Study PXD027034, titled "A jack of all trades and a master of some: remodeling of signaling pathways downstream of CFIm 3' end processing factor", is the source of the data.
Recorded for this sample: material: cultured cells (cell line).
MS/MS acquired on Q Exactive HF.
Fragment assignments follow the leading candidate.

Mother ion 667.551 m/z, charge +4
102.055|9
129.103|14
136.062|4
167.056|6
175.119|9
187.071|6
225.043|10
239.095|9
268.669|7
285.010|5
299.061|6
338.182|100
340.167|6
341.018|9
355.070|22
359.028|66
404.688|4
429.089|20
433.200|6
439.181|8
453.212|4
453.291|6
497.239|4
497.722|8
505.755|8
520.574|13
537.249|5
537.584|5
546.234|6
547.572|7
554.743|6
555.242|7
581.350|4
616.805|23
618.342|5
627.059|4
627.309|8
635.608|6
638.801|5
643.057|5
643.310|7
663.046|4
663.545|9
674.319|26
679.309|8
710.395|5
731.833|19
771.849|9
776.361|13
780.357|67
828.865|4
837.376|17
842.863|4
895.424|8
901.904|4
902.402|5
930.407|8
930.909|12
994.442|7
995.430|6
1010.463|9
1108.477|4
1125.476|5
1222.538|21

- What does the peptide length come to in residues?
  Residues: 23.

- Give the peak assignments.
  102.06 [immonium E]; 175.12 [y1]; 187.07 [int EG]; 338.18 [y2]; 340.17 [b5++]; 404.69 [b6++]; 433.20 [b7++]; 439.18 [int PPED]; 453.21 [y3]; 453.29 [b4-H3PO4]; 497.72 [b8++]; 505.76 [b9-H3PO4++]; 520.57 [y14+++]; 546.23 [b9-NH3++]; 554.74 [b9++]; 555.24 [b9++ isotope]; 581.35 [b5-H3PO4]; 616.81 [y11++]; 643.06 [parent-H3PO4++++]; 643.31 [parent-H3PO4++++ isotope]; 663.05 [parent-H2O++++]; 674.32 [y12++]; 710.40 [b6-H3PO4]; 731.83 [y13++]; 771.85 [y14-NH3++]; 776.36 [y6]; 780.36 [y14++]; 828.87 [y15-NH3++]; 837.38 [y15++]; 901.90 [y16++]; 902.40 [y8-H2O]; 930.41 [y17++]; 930.91 [y17++ isotope]; 994.44 [b8]; 995.43 [b8 isotope]; 1108.48 [b9]

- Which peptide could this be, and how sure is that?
  1. KRS[Phospho]VQEGENPDDGVRGSPPEDYR: 99%

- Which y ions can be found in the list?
  y1, y2, y3, y6, y11, y12, y13, y14, y15, y16 and y17.